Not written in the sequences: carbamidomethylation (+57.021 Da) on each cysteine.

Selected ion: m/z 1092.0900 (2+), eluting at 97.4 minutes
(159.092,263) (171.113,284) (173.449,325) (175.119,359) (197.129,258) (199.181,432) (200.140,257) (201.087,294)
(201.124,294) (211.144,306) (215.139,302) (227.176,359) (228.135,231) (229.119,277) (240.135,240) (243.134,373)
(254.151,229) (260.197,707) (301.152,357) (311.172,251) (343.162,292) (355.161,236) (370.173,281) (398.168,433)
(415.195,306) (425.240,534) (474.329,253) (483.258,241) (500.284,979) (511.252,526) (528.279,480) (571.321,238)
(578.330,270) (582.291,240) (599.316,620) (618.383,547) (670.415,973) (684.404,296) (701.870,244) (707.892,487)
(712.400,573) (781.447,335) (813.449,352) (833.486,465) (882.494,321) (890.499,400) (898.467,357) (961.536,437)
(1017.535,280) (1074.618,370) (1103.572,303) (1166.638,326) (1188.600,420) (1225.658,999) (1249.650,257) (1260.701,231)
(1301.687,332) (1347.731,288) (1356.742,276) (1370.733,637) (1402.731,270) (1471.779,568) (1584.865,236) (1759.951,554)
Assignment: KGDNIALTGFGGGLTYGSTIIK [secure]
Modified residues: none
Elemental formula: C98H159N25O31
Matched intensity: 47%
Bond coverage: 13 of 21
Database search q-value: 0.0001
Measured neutral mass: 2182.165 Da
Residues whose order the peaks leave open: K1-D3, G9-F10, G17-S18, T19-I20, I21-K22
Peak identities: int. GGL (228.135), y2 (260.197), b3 (301.152), int. DNI (343.162), b4-NH3 (398.168), b4 (415.195), y4 (474.329), a5 (500.284), b5-NH3 (511.252), b5 (528.279), a6 (571.321), b6-NH3 (582.291), b6 (599.316), y6 (618.383), a7 (684.404), b15^2 (701.870), b7 (712.400), y7 (781.447), b8 (813.449), y8 (882.494), b10 (1017.535), y12 (1166.638), b13 (1188.600), b14 (1301.687), y14 (1370.733), b15 (1402.731), y15 (1471.779), y16 (1584.865)

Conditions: In terms of species, the sample is from Fusobacterium nucleatum subsp. nucleatum ATCC 23726. Protease for the digest: trypsin. Mass spectrometer Orbitrap Fusion, fragmentation HCD.